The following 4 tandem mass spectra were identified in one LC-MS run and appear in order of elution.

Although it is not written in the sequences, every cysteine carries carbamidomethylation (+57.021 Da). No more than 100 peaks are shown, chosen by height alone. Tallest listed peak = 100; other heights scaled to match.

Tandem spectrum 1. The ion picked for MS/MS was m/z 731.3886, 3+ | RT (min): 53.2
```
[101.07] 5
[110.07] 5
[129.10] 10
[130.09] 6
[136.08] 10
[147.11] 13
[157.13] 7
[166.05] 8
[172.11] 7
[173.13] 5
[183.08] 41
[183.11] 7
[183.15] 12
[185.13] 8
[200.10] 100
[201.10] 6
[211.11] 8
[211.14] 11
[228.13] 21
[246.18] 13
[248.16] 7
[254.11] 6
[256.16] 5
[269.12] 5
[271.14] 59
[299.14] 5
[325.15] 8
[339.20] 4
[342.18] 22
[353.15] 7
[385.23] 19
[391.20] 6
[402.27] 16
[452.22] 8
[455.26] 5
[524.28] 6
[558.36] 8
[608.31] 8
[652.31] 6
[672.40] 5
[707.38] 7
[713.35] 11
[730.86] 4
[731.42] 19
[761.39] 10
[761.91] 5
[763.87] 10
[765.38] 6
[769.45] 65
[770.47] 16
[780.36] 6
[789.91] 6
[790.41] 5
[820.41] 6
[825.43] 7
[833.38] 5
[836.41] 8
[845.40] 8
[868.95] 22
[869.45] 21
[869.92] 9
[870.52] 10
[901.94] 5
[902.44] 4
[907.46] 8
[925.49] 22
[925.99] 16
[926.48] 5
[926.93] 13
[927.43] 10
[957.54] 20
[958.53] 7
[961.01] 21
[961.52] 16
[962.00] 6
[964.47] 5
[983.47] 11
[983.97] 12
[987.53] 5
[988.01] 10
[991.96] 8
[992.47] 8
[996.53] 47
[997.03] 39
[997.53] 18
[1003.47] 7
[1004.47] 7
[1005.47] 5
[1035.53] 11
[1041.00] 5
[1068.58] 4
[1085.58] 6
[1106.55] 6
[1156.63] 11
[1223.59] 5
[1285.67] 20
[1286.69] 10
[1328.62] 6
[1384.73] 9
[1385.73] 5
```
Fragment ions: 101.07 (immonium Q) | 110.07 (immonium H) | 129.10 (y1-18) | 130.09 (y1-17) | 147.11 (y1) | 157.13 (internal AI-28) | 172.11 (a2) | 173.13 (y3(2+)) | 183.08 (b2-17) | 185.13 (internal AI) | 200.10 (b2) | 201.10 (b2+i) | 246.18 (y2) | 254.11 (b3-17) | 256.16 (internal AAI) | 269.12 (internal PNG) | 271.14 (b3) | 325.15 (b4-17) | 342.18 (b4) | 353.15 (internal SAGH) | 385.23 (y8(2+)) | 402.27 (y4) | 455.26 (b5) | 524.28 (b6-18) | 558.36 (y6) | 672.40 (y7) | 707.38 (y22(3+)) | 761.39 (y15(2+)) | 769.45 (y8) | 789.91 (y16(2+)) | 790.41 (y16(2+)+i) | 825.43 (y17(2+)) | 868.95 (y18(2+)) | 869.45 (y18(2+)+i) | 925.49 (y19(2+)) | 925.99 (y19(2+)+i) | 957.54 (y10) | 958.53 (y10+i) | 961.01 (y20(2+)) | 961.52 (y20(2+)+i) | 964.47 (b21-18(2+)) | 987.53 (y21-18(2+)) | 988.01 (y21-17(2+)) | 996.53 (y21(2+)) | 997.03 (y21(2+)+i) | 997.53 (y21(2+)+2i) | 1068.58 (y11-17) | 1106.55 (b12) | 1156.63 (y12) | 1285.67 (y13) | 1384.73 (y14) | 1385.73 (y14+i)
Putative peptide: AQAAISAGHVEAQSTPNGVGVVK at M+1
Confidence: 99%
Formula: C93H155N29O32; From protein: Phosphofructokinase domain-containing protein (AXG93_3490s1000, A0A176W396); Residues: 316-338; Neutral mass: 2191.144 Da (M+1 peak); Order taken from the database: S14-T15, G18-V19

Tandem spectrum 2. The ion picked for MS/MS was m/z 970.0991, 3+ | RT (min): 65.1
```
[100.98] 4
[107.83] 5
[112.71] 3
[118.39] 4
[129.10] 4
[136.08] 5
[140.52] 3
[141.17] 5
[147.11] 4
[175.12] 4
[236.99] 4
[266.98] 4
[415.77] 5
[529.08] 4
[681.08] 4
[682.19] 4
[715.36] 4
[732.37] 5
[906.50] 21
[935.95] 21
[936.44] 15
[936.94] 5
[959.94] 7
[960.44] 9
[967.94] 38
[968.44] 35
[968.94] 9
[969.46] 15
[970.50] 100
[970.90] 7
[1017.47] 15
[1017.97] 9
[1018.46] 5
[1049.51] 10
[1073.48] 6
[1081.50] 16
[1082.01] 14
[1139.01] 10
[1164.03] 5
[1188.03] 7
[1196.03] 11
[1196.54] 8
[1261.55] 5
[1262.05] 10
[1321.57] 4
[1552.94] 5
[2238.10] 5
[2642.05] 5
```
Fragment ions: 175.12 (y1) | 732.37 (y6) | 967.94 (y17(2+)) | 968.44 (y17(2+)+i) | 968.94 (y17(2+)+2i) | 1017.47 (y18(2+)) | 1017.97 (y18(2+)+i) | 1049.51 (y20-64(2+)) | 1081.50 (y20(2+)) | 1082.01 (y20(2+)+i) | 1139.01 (y21(2+)) | 1164.03 (y22-64(2+)) | 1196.03 (y22(2+)) | 1196.54 (y22(2+)+i) | 1261.55 (y23(2+)) | 1262.05 (y23(2+)+i)
Putative peptide: AAGGEMNDGAVPSAVM(ox)TEENIDRNDTAR at M+1
Confidence: 85%
Not ruled out: something unlisted, 15%
Formula: C114H187N37O48S2; From protein: VOC domain-containing protein (AXG93_2953s1010, A0A176WMS5); Residues: 236-263; Neutral mass: 2907.275 Da (M+1 peak); Order taken from the database: A1-E5, G9-A10, P12-D22, R23-A27

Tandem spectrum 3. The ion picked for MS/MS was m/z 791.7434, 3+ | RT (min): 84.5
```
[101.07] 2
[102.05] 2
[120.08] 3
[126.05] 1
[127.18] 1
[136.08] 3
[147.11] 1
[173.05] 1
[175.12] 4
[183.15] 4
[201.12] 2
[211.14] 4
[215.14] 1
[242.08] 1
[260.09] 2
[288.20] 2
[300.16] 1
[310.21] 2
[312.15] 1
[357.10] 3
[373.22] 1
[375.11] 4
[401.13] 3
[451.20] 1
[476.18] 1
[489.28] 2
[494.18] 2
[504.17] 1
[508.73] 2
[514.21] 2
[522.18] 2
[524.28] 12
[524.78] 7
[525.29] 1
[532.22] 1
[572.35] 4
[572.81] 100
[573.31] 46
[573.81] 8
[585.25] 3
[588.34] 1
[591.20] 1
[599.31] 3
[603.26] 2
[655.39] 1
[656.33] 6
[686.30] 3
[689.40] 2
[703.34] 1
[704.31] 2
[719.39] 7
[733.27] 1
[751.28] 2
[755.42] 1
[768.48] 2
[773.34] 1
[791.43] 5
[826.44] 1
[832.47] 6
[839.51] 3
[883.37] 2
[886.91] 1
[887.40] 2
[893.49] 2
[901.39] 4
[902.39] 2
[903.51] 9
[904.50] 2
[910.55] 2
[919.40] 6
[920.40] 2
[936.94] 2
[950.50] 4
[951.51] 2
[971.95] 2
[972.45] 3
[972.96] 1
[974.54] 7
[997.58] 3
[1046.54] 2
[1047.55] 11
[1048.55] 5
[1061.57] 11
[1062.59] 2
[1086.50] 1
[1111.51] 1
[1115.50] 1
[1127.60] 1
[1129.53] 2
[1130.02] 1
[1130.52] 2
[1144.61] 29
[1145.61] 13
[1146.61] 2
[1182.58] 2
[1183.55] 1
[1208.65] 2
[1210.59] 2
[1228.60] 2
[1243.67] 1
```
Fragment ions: 101.07 (immonium Q) | 102.05 (a1) | 120.08 (immonium F) | 175.12 (y1) | 183.15 (internal PL-28) | 201.12 (internal TV) | 211.14 (internal PL) | 288.20 (y2) | 300.16 (internal DLA) | 310.21 (internal PLV) | 401.13 (b4-18) | 489.28 (y4) | 514.21 (b5-18) | 524.28 (y10(2+)) | 524.78 (y10(2+)+i) | 525.29 (y10(2+)+2i) | 532.22 (b5) | 572.81 (y11(2+)) | 573.31 (y11(2+)+i) | 573.81 (y11(2+)+2i) | 585.25 (b6-18) | 588.34 (y5) | 603.26 (b6) | 686.30 (b7-18) | 689.40 (y6) | 704.31 (b7) | 773.34 (b8-18) | 826.44 (y16-17(2+)) | 893.49 (y8) | 901.39 (b9-18) | 902.39 (b9-18+i) | 919.40 (b9) | 920.40 (b9+i) | 950.50 (y9) | 1047.55 (y10) | 1048.55 (y10+i) | 1129.53 (b11) | 1144.61 (y11) | 1145.61 (y11+i) | 1146.61 (y11+2i) | 1210.59 (b12-18) | 1228.60 (b12) | 1243.67 (y12)
Putative peptide: ESSDLATSQPLVPPGGFTVSNIR at M+1
Confidence: 99%
Formula: C103H166N28O36; Neutral mass: 2372.208 Da (M+1 peak); Order taken from the database: E1-L5, S8-Q9, P10-L11, G16-F17, S20-N21

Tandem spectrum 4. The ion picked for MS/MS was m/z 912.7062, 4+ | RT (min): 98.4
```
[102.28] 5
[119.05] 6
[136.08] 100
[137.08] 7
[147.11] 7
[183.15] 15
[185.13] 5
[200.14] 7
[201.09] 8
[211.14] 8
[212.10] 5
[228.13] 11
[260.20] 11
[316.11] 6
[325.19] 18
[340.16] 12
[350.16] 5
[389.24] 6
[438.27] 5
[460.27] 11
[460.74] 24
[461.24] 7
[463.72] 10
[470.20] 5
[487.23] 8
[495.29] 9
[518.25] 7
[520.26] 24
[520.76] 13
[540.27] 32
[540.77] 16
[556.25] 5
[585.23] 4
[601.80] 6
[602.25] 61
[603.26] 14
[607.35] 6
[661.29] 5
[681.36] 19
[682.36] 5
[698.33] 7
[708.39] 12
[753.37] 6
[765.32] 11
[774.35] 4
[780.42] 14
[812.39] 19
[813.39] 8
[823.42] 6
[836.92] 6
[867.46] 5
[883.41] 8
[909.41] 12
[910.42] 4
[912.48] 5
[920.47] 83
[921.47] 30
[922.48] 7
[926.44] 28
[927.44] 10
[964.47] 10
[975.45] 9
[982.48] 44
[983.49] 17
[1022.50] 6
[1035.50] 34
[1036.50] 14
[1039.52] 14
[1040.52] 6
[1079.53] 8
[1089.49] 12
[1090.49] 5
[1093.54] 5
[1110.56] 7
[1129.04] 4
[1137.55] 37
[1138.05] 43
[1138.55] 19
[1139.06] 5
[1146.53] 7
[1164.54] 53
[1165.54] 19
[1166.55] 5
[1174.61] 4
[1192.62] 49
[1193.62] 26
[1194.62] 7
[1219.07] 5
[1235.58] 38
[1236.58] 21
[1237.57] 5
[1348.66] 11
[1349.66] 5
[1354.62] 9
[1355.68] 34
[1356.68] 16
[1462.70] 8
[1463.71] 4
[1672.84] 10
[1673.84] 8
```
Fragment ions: 136.08 (immonium Y) | 137.08 (immonium Y+i) | 147.11 (y1) | 183.15 (internal PL-28) | 185.13 (internal LA) | 200.14 (internal LN-28) | 201.09 (internal AE) | 211.14 (internal PL) | 212.10 (internal GGP) | 228.13 (internal LN) | 260.20 (y2) | 316.11 (internal AED) | 325.19 (internal PLN) | 340.16 (internal PGGQ) | 389.24 (y3) | 438.27 (internal PLNL) | 460.27 (y4) | 460.74 (y8(2+)) | 461.24 (internal FAEL) | 487.23 (internal PGGQF) | 518.25 (y9(2+)) | 602.25 (internal PGGQFD) | 603.26 (internal PGGQFD+i) | 607.35 (y5) | 661.29 (internal PDTFAE) | 708.39 (y6) | 823.42 (y7) | 836.92 (y15(2+)) | 920.47 (y8) | 921.47 (y8+i) | 1035.50 (y9) | 1036.50 (y9+i) | 1137.55 (y21(2+)) | 1138.05 (y21(2+)+i) | 1138.55 (y21(2+)+2i) | 1139.06 (y21(2+)+3i) | 1146.53 (y10-18) | 1164.54 (y10) | 1165.54 (y10+i) | 1166.55 (y10+2i) | 1219.07 (y22(2+)) | 1235.58 (y11) | 1236.58 (y11+i) | 1237.57 (y11+2i) | 1348.66 (y12) | 1349.66 (y12+i) | 1462.70 (y13) | 1463.71 (y13+i) | 1672.84 (y15) | 1673.84 (y15+i)
Putative peptide: VSGGPLGEVSDPIYPGGQFDPLNLAEDPDTFAELK at M+3
Confidence: 90%
Formula: C164H246N38O56; From protein: Chlorophyll a-b binding protein, chloroplastic (Mp_7g05530, A0AAF6BWF5); Residues: 177-211; Neutral mass: 3646.796 Da (M+3 peak); Order taken from the database: V1-I13, P15-D20, P21-L22

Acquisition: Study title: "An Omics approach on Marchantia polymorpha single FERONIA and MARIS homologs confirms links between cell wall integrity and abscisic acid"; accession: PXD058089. The sample is from Marchantia polymorpha. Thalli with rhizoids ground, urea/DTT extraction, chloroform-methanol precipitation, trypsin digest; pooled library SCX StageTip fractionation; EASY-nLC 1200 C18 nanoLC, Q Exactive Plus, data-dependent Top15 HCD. Sample conditions: run type: fraction series; material: thallus with rhizoids; pooled conditions: Tak-1, Tak-2, Mpfer-1, Mpmri-1; extract: strong cation exchange fractionation; fraction: SCX fraction 5. The enzyme used for digestion was trypsin. Instrument used: Q Exactive Plus. Fragmentation used: HCD.